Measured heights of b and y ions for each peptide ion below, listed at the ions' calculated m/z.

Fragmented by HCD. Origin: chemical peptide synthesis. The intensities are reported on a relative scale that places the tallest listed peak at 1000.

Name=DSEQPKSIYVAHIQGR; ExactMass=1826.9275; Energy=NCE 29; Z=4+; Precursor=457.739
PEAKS
[175.1190] 203 (y1)
[203.0663] 244 (b2)
[232.1404] 58 (y2)
[305.6746] 549 (y5²⁺)
[315.1751] 88 (y8³⁺)
[341.1932] 529 (y6²⁺)
[360.1990] 438 (y3)
[390.7274] 411 (y7²⁺)
[424.5788] 60 (y11³⁺)
[456.9297] 745 (y12³⁺)
[472.2591] 964 (y8²⁺)
[473.2831] 636 (y4)
[499.6159] 56 (y13³⁺)
[528.8011] 214 (y9²⁺)
[542.6301] 464 (y14³⁺)
[571.6408] 638 (y15³⁺)
[572.3171] 1000 (y10²⁺)
[610.3420] 414 (y5)
[636.3646] 224 (y11²⁺)
[681.3791] 471 (y6)
[684.8909] 732 (y12²⁺)
[772.3472] 91 (b7)
[780.4475] 147 (y7)
[943.5108] 101 (y8)
[1056.5948] 57 (y9)
[1143.6270] 79 (y10)
//

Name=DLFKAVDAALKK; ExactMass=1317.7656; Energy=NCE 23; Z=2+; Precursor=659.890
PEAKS
[147.1128] 1000 (y1)
[229.1183] 537 (b2)
[275.2078] 300 (y2)
[376.1867] 206 (b3)
[388.2918] 100 (y3)
[472.3004] 389 (y9²⁺)
[530.3661] 707 (y5)
[545.8346] 909 (y10²⁺)
[575.3188] 261 (b5)
[586.8373] 109 (b11²⁺)
[602.3766] 558 (y11²⁺)
[674.3872] 182 (b6)
[744.4614] 338 (y7)
[789.4141] 813 (b7)
[815.4985] 853 (y8)
[860.4512] 97 (b8)
[931.4883] 215 (b9)
[943.5935] 298 (y9)
[1044.5724] 458 (b10)
[1172.6674] 298 (b11)
//

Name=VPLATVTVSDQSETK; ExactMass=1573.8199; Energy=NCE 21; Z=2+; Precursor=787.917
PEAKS
[147.1128] 64 (y1)
[248.1605] 204 (y2)
[310.2125] 259 (b3)
[377.2031] 46 (y3)
[381.2496] 458 (b4)
[464.2351] 55 (y4)
[482.2973] 406 (b5)
[581.3657] 486 (b6)
[592.2937] 187 (y5)
[633.3146] 11 (y12²⁺)
[682.4134] 244 (b7)
[689.8566] 61 (y13²⁺)
[707.3206] 200 (y6)
[738.3831] 1000 (y14²⁺)
[781.4818] 261 (b8)
[794.3527] 771 (y7)
[868.5139] 64 (b9)
[893.4211] 338 (y8)
[983.5408] 91 (b10)
[994.4688] 929 (y9)
[1093.5371] 374 (y10)
[1111.5994] 41 (b11)
[1194.5848] 490 (y11)
[1265.6219] 299 (y12)
[1378.7061] 165 (y13)
[1428.7217] 18 (b14)
[1475.7588] 10 (y14)
//

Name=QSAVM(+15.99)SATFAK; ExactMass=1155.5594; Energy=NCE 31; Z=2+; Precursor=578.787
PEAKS
[147.1128] 593 (y1)
[216.0979] 264 (b2)
[218.1499] 345 (y2)
[287.1350] 179 (b3)
[365.2183] 167 (y3)
[386.1889] 167 (y7²⁺)
[435.7231] 189 (y8²⁺)
[466.2660] 214 (y4)
[537.3031] 174 (y5)
[624.3351] 948 (y6)
[771.3705] 1000 (y7)
[870.4390] 279 (y8)
[939.4241] 109 (b9)
[941.4761] 384 (y9)
[1028.5081] 161 (y10)
//

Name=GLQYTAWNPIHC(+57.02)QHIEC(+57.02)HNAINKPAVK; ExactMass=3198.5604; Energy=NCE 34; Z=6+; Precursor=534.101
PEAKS
[147.1128] 607 (y1)
[171.1128] 654 (b2)
[207.6392] 137 (y4²⁺)
[246.1812] 248 (y2)
[299.1714] 374 (b3)
[317.2183] 118 (y3)
[328.7081] 61 (y6²⁺)
[385.2502] 54 (y7²⁺)
[414.2711] 1000 (y4)
[420.7687] 68 (y8²⁺)
[477.7902] 68 (y9²⁺)
[542.3661] 140 (y5)
[546.3196] 91 (y10²⁺)
[563.2824] 104 (b5)
[626.3350] 159 (y11²⁺)
[634.3195] 116 (b6)
[640.3173] 90 (y16³⁺)
[641.3224] 47 (b11²⁺)
[656.4090] 434 (y6)
[686.0037] 535 (y17³⁺)
[690.8563] 178 (y12²⁺)
[723.6983] 67 (y18³⁺)
[747.3983] 108 (y13²⁺)
[749.3388] 172 (b18³⁺)
[756.0493] 428 (y19³⁺)
[769.4930] 302 (y7)
[794.0635] 116 (y20³⁺)
[815.9277] 79 (y14²⁺)
[840.5302] 234 (y8)
[954.5731] 101 (y9)
[959.9724] 123 (y16²⁺)
[1028.5018] 135 (y17²⁺)
//

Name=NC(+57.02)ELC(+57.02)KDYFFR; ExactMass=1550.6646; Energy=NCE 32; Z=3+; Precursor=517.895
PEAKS
[161.5973] 7 (y2²⁺)
[175.1190] 253 (y1)
[235.1315] 56 (y3²⁺)
[275.0808] 257 (b2)
[316.6632] 30 (y4²⁺)
[322.1874] 542 (y2)
[403.1702] 92 (b6²⁺)
[404.1234] 91 (b3)
[438.2242] 254 (y6²⁺)
[460.6837] 27 (b7²⁺)
[469.2558] 946 (y3)
[518.2394] 1000 (y7²⁺)
[574.7815] 958 (y8²⁺)
[632.3191] 791 (y4)
[639.3028] 390 (y9²⁺)
[719.3181] 356 (y10²⁺)
[747.3461] 883 (y5)
[875.4410] 398 (y6)
[920.3600] 31 (b7)
[1035.4717] 215 (y7)
[1083.4233] 7 (b8)
[1148.5558] 51 (y8)
[1277.5983] 7 (y9)
//